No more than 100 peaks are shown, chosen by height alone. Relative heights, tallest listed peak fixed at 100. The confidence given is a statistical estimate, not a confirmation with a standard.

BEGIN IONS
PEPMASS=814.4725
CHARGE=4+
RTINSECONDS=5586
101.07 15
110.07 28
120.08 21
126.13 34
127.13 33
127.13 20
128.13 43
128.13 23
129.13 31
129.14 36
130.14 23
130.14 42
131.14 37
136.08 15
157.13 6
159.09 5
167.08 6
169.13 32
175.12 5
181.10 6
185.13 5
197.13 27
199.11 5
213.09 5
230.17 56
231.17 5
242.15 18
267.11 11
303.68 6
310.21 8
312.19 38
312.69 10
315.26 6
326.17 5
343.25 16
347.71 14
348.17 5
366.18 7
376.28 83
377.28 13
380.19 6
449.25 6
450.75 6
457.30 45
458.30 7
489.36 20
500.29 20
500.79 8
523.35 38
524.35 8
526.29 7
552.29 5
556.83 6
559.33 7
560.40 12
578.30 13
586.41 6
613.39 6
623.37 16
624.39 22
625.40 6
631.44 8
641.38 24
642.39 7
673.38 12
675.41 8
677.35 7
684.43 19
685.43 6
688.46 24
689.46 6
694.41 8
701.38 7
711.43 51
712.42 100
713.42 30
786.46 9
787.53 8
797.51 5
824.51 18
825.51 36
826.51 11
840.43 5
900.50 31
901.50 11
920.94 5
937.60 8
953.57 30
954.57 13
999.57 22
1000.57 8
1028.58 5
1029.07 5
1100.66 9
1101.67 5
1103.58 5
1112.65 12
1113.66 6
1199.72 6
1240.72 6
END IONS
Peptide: (+229.16)-LNPSALQPVLTDPTLHEVYLISTFK(+229.16)
Reliability: 0.99
Modified residues: a TMT 6/10/11-plex tag on the N-terminus and a TMT 6/10/11-plex tag on K25
Chemical formula: C146[13C]8H246N32[15N]2O42
Monoisotopic mass: 3253.8368 Da
Precursor error: +7.4 ppm
Share of listed intensity explained: 80%
Species: Mus musculus
Order not shown by the fragments: P3-S4, P8-E17
Matched peaks: 101.07 [imm Q]; 110.07 [imm H]; 120.08 [imm F]; 126.13 [tag reporter]; 127.13 [tag reporter]; 127.13 [tag reporter]; 128.13 [tag reporter]; 128.13 [tag reporter]; 129.13 [tag reporter]; 129.14 [tag reporter]; 130.14 [tag reporter]; 130.14 [tag reporter]; 131.14 [tag reporter]; 136.08 [imm Y]; 157.13 [AL-CO internal]; 169.13 [PV-CO internal]; 181.10 [PT-H2O internal]; 185.13 [AL internal]; 197.13 [PV internal]; 199.11 [PT internal]; 213.09 [DP internal]; 230.17 [intact tag]; 231.17 [intact tag isotope]; 242.15 [LQ internal]; 267.11 [HE internal]; 310.21 [PVL internal]; 312.19 [PTL internal]; 315.26 [a1]; 343.25 [b1]; 348.17 [HEV-H2O internal]; 366.18 [HEV internal]; 376.28 [y1]; 377.28 [y1 isotope]; 380.19 [LHE internal]; 449.25 [PTLH internal]; 457.30 [b2]; 458.30 [b2 isotope]; 523.35 [y2]; 524.35 [y2 isotope]; 526.29 [PVLTD internal]; 578.30 [PTLHE internal]; 613.39 [a4]; 623.37 [b4-H2O]; 624.39 [y3]; 625.40 [y3 isotope]; 641.38 [b4]; 642.39 [b4 isotope]; 684.43 [a5]; 685.43 [a5 isotope]; 694.41 [b5-H2O]; 711.43 [y4]; 712.42 [b5]; 713.42 [b5 isotope]; 797.51 [a6]; 824.51 [y5]; 825.51 [b6]; 826.51 [b6 isotope]; 937.60 [y6]; 953.57 [b7]; 954.57 [b7 isotope]; 1028.58 [b17++]; 1029.07 [b17++ isotope]; 1100.66 [y7]; 1101.67 [y7 isotope]; 1199.72 [y8]

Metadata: Sample: Mus musculus. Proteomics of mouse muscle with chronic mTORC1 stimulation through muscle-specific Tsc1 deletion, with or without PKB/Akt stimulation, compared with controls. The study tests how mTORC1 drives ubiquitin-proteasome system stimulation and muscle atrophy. Conditions of this sample: material: skeletal muscle. Proteins were cut into peptides with trypsin. The data come from Q Exactive HF.